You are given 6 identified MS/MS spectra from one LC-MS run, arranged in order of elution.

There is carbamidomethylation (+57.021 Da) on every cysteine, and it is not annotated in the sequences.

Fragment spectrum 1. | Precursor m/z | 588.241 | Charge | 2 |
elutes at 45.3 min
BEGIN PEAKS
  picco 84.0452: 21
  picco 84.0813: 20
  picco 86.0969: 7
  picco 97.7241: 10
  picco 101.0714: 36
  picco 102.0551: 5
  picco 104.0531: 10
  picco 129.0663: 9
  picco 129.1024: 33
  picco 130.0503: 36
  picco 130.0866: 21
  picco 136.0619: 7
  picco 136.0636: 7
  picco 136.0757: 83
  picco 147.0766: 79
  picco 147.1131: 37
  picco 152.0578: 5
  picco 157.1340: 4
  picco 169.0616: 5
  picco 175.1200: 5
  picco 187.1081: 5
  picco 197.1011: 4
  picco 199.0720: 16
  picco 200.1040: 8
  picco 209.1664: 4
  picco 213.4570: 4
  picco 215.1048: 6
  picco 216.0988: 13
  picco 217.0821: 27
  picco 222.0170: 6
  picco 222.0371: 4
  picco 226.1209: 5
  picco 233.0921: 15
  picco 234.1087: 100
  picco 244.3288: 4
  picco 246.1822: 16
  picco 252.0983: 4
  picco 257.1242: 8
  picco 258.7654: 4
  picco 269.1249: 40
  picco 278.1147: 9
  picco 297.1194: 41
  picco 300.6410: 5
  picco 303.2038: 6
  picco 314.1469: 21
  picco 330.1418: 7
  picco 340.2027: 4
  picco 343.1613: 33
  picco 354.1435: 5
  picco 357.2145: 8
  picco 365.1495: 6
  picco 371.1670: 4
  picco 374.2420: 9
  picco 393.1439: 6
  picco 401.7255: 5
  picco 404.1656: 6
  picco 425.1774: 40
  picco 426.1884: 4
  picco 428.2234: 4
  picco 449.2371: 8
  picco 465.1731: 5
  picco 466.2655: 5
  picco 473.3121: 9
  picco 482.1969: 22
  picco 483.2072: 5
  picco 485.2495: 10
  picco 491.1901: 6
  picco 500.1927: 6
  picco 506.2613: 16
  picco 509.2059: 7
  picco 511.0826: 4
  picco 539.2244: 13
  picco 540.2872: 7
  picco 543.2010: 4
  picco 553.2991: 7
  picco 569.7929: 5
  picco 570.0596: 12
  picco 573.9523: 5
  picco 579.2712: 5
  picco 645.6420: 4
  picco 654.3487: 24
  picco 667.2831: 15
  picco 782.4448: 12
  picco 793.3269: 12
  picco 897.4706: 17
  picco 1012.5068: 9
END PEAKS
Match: [Gln->pyro-Glu]-QGGAQGGQSGMSQ
Probability: 99%
Peak assignments: 147.0766 [y1], 234.1087 [y2], 365.1495 [y3], 509.2059 [y5], 169.0616 [b2], 297.1194 [b4], 425.1774 [b5], 482.1969 [b6], 539.2244 [b7], 667.2831 [b8], 129.0663 [y1-H2O], 130.0503 [y1-NH3], 216.0988 [y2-H2O], 217.0821 [y2-NH3], 404.1656 [y4-H2O], 491.1901 [y5-H2O], 465.1731 [b6-NH3], 793.3269 [b10-H2O], 84.0452 [a1], 269.1249 [a4], 257.1242 [GAQ internal], 314.1469 [GGAQ internal], 330.1418 [GGQS internal], 371.1670 [QGGQ internal], 101.0714 [Q immonium], 104.0531 [M immonium]
Likely co-fragmented peptide: YNDKTSYGVK [z=2] - 147.1131 [y1], 246.1822 [y2], 278.1147 [b2], 303.2038 [y3], 393.1439 [b3], 466.2655 [y4], 553.2991 [y5], 654.3487 [y6], 782.4448 [y7], 897.4706 [y8]

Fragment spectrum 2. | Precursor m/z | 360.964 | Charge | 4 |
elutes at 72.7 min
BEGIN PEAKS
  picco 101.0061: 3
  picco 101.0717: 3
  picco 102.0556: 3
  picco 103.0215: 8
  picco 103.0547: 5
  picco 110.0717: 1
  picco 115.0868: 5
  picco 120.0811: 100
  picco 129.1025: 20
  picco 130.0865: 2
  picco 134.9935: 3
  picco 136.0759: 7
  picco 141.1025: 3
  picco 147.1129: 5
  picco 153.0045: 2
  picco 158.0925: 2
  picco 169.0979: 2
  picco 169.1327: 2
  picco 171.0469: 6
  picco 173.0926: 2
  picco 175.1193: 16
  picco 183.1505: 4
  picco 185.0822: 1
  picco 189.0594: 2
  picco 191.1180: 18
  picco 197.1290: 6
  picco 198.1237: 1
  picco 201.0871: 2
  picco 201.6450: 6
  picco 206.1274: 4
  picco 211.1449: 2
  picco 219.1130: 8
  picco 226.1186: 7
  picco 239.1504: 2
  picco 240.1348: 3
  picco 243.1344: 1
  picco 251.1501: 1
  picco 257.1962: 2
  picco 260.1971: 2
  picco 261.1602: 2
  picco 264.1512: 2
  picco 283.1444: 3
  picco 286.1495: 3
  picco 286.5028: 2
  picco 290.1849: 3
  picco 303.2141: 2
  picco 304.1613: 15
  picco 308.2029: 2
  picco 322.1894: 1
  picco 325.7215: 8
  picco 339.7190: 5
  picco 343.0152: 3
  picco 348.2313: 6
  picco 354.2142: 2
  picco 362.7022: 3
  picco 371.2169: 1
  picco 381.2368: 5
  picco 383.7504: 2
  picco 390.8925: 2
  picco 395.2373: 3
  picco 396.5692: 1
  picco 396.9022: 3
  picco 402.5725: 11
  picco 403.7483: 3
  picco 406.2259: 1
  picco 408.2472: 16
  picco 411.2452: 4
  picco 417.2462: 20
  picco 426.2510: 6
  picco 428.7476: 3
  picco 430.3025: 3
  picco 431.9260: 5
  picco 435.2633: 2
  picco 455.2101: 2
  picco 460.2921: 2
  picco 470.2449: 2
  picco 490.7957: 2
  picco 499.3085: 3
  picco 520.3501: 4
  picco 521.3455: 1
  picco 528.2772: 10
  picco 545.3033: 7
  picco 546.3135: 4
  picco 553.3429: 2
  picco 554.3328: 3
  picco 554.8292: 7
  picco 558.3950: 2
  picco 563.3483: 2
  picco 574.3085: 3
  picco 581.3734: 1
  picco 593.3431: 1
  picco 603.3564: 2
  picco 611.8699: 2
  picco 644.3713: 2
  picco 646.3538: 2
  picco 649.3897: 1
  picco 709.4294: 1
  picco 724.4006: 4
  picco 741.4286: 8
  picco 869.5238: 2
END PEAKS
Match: FAPQKKPVQIER
Probability: 99%
Peak assignments: 175.1193 [y1], 304.1613 [y2], 417.2462 [y3], 545.3033 [y4], 644.3713 [y5], 741.4286 [y6], 371.2169 [y6^2+], 869.5238 [y7], 435.2633 [y7^2+], 499.3085 [y8^2+], 563.3483 [y9^2+], 611.8699 [y10^2+], 408.2472 [y10^3+], 431.9260 [y11^3+], 219.1130 [b2], 158.0925 [y1-NH3], 286.1495 [y2-H2O], 528.2772 [y4-NH3], 264.1512 [y4-H2O^2+], 724.4006 [y6-NH3], 362.7022 [y6-NH3^2+], 490.7957 [y8-NH3^2+], 554.3328 [y9-H2O^2+], 554.8292 [y9-NH3^2+], 603.3564 [y10-NH3^2+], 191.1180 [a2], 141.1025 [AP-CO internal], 169.0979 [AP internal], 169.1327 [PV-CO internal], 197.1290 [PV internal], 198.1237 [PQ-CO internal], 226.1186 [PQ internal], 243.1344 [IE internal], 257.1962 [KK internal], 354.2142 [PQK internal], 101.0717 [Q immonium], 102.0556 [E immonium], 120.0811 [F immonium]

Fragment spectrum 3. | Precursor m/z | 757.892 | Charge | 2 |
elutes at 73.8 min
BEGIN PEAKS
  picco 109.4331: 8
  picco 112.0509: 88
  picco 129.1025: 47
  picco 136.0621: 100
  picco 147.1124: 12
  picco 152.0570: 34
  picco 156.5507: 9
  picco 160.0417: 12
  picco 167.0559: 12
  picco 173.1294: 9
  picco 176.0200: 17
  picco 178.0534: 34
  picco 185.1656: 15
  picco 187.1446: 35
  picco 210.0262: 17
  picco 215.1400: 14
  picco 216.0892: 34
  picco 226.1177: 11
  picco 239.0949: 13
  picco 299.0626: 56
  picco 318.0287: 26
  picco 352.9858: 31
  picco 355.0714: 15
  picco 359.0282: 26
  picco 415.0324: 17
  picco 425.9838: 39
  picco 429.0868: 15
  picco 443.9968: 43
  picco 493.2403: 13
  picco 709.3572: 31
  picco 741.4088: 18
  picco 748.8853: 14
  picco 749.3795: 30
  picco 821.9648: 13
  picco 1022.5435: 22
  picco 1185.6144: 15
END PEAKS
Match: SNKYANKPAEGHAK
Probability: 90%
Peak assignments: 147.1124 [y1], 709.3572 [y7], 1022.5435 [y10], 1185.6144 [y11], 493.2403 [b4], 129.1025 [y1-H2O], 748.8853 [prec-H2O^2+], 749.3795 [prec-NH3^2+]

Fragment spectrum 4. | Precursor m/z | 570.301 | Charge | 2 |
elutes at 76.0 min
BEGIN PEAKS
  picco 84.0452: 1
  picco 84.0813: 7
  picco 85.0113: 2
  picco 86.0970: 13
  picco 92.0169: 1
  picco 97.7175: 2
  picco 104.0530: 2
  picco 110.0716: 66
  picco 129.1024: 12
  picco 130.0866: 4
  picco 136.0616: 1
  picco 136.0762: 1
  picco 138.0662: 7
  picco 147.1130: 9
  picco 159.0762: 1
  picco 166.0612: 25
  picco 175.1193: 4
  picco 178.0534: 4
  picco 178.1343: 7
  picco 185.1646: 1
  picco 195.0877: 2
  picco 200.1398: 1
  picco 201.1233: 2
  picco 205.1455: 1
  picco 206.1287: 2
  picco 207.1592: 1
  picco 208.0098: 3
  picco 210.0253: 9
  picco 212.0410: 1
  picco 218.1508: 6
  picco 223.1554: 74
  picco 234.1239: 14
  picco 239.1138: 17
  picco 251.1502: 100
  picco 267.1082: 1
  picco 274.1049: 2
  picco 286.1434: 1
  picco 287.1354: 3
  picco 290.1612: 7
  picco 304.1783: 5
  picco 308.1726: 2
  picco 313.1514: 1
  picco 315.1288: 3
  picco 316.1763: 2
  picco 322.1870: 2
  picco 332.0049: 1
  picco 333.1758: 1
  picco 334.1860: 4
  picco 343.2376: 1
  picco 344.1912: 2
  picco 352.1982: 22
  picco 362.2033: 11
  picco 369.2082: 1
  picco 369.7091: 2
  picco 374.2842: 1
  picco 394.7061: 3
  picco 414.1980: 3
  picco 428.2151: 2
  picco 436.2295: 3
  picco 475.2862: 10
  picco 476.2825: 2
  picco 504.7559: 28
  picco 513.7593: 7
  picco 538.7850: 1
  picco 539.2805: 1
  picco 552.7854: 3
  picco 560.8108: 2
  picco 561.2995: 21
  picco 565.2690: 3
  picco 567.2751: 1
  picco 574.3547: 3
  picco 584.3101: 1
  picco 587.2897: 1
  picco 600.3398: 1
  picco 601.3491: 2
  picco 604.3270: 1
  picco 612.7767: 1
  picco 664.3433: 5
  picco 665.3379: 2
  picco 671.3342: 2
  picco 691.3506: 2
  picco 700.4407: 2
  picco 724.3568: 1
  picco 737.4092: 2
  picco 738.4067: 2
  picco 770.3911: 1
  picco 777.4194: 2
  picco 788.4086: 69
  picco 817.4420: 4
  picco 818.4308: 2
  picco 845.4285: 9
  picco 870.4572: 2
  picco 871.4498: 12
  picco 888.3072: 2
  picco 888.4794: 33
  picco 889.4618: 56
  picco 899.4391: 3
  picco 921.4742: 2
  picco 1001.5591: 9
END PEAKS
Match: IHTPSQMGIR
Probability: 90%
Peak assignments: 175.1193 [y1], 604.3270 [y5], 691.3506 [y6], 788.4086 [y7], 394.7061 [y7^2+], 889.4618 [y8], 513.7593 [y9^2+], 251.1502 [b2], 352.1982 [b3], 664.3433 [b6], 587.2897 [y5-NH3], 770.3911 [y7-H2O], 871.4498 [y8-H2O], 436.2295 [y8-H2O^2+], 504.7559 [y9-H2O^2+], 334.1860 [b3-H2O], 223.1554 [a2], 561.2995 [prec-H2O^2+], 239.1138 [HT internal], 313.1514 [PSQ internal], 414.1980 [TPSQ internal], 84.0452 [Q-NH3 immonium], 86.0970 [L/I immonium], 104.0530 [M immonium], 110.0716 [H immonium]
Likely co-fragmented peptide: HIANEVLGSAK [z=2] - 147.1130 [y1], 218.1508 [y2], 322.1870 [b3], 362.2033 [y4], 475.2862 [y5], 565.2690 [b5], 574.3547 [y6], 817.4420 [y8], 888.4794 [y9], 921.4742 [b9], 1001.5591 [y10]

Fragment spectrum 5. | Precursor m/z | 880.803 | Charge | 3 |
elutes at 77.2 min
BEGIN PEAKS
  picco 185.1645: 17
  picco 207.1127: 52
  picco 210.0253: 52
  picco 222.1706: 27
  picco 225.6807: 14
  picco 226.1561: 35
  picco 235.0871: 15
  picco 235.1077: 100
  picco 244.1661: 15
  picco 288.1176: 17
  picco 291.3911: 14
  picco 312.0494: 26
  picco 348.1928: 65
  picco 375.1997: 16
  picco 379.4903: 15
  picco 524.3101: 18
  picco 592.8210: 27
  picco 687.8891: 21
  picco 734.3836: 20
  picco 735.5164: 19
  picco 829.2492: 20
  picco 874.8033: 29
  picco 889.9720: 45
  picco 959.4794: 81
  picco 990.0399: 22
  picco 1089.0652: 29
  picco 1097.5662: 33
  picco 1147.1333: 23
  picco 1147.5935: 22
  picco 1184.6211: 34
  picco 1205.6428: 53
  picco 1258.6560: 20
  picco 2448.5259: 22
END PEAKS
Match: AYLVDTAKPTPTPTPKPSTPTTNNK
Probability: 90%
Peak assignments: 375.1997 [y3], 959.4794 [y9], 1184.6211 [y11], 592.8210 [y11^2+], 1097.5662 [y21^2+], 235.1077 [b2], 348.1928 [b3], 734.3836 [b7], 1258.6560 [b12], 889.9720 [b17^2+], 1089.0652 [y21-NH3^2+], 207.1127 [a2], 874.8033 [prec-H2O^3+], 226.1561 [KP internal], 288.1176 [DTA internal]

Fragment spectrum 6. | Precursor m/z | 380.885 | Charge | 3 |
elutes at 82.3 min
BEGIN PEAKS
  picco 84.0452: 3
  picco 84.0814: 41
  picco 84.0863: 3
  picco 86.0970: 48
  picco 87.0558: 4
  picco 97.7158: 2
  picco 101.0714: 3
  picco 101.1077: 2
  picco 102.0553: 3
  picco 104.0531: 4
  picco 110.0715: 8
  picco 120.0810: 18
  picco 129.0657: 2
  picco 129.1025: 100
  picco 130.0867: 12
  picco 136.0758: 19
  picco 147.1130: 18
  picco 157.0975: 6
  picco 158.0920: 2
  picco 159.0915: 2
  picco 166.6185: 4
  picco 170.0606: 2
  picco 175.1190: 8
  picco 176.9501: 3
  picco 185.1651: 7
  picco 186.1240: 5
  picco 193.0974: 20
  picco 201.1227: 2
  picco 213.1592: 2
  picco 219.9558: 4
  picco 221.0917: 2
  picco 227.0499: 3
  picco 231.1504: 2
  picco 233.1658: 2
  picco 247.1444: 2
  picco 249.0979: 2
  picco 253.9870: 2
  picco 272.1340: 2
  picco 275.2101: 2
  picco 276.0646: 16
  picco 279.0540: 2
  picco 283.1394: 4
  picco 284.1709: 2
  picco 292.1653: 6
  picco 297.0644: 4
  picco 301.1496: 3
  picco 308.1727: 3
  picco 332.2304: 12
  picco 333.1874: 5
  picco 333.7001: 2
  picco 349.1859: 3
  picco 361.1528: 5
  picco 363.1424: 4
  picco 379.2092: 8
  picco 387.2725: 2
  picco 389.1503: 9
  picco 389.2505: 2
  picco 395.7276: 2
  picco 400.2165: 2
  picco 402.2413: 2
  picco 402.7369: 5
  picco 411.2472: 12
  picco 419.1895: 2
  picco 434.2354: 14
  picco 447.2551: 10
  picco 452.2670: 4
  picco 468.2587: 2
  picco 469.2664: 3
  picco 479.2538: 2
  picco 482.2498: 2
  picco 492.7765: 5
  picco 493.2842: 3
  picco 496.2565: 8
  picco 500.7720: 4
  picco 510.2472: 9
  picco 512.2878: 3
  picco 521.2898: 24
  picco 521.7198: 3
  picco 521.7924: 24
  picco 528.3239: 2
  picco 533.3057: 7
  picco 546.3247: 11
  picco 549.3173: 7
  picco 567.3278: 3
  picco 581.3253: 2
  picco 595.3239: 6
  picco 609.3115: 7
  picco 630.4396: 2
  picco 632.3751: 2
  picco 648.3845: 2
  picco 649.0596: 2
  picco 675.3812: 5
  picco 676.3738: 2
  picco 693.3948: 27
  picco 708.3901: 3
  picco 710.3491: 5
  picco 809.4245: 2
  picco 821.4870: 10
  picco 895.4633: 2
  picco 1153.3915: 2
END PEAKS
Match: VGYKFVDGKK
Probability: 99%
Peak assignments: 147.1130 [y1], 275.2101 [y2], 332.2304 [y3], 166.6185 [y3^2+], 447.2551 [y4], 546.3247 [y5], 693.3948 [y6], 821.4870 [y7], 411.2472 [y7^2+], 492.7765 [y8^2+], 521.2898 [y9^2+], 157.0975 [b2], 595.3239 [b5], 809.4245 [b7], 130.0867 [y1-NH3], 675.3812 [y6-H2O], 402.2413 [y7-H2O^2+], 402.7369 [y7-NH3^2+], 512.2878 [y9-H2O^2+], 676.3738 [b6-H2O], 129.1025 [a2], 292.1653 [a3], 567.3278 [a5], 186.1240 [GK internal], 193.0974 [GY-CO internal], 221.0917 [GY internal], 247.1444 [FV internal], 301.1496 [DGK internal], 349.1859 [GYK internal], 400.2165 [VDGK internal], 419.1895 [FVDG internal], 496.2565 [GYKF internal], 84.0814 [K-NH3 immonium], 101.1077 [K immonium], 120.0810 [F immonium], 136.0758 [Y immonium], 521.7924 [y9^2+ iso1]

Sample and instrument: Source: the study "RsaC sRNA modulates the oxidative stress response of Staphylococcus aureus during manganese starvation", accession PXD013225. The sample analysed here came from Staphylococcus aureus. The study examines how the atypical small RNA RsaC of Staphylococcus aureus controls the oxidative stress response, manganese import and nutritional immunity. Label-free proteomics compared cytoplasmic proteins of tested strains grown for 6 h in BHI or in manganese-depleted (chelex-treated) BHI with or without added MnCl2. Digestion: trypsin.